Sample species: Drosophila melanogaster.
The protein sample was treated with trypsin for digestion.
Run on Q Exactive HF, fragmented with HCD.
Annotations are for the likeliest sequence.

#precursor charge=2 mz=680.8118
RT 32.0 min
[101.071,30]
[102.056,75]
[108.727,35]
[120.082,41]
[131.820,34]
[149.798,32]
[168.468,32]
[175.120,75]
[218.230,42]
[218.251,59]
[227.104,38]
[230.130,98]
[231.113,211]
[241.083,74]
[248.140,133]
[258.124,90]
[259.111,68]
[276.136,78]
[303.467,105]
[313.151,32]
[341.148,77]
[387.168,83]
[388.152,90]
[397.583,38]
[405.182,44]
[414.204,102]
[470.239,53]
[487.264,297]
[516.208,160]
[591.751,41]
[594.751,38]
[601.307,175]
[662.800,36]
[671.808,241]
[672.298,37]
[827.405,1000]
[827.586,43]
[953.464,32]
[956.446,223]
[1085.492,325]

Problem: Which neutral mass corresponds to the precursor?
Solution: From (m/z − 1.00728) × 2 we get 1359.609 Da.

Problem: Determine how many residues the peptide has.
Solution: Its length is 11 residues.

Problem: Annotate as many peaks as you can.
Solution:
175.12	y1 +R
487.26	y4 +PTN
601.31	y5 +N
827.41	y7 +PE
414.20	y7^2+
956.45	y8 +E
1085.49	y9 +E
276.14	b2 +QF
405.18	b3 +E
470.24	y4-NH3
258.12	b2-H2O
259.11	b2-NH3
387.17	b3-H2O
388.15	b3-NH3
516.21	b4-H2O
101.07	a1
248.14	a2
671.81	precursor-H2O^2+
672.30	precursor-NH3^2+
227.10	EP internal
313.15	NPT internal
341.15	PEN internal
102.06	Imm-E
120.08	Imm-F

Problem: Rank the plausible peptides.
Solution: QFEEPENPTNR
Estimated confidence: 0.99

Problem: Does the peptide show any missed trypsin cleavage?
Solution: Count: 0.

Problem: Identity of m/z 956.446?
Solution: m/z 956.446 is y8: the last 8 residues (EPENPTNR), charge 1+.

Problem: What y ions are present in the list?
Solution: y1, y4, y5, y7, y8 and y9.

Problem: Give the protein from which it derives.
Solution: Protein phosphatase PP2A 55 kDa regulatory subunit (tws, P36872), residues 321 to 331 (other genes whose proteins hold it: 1).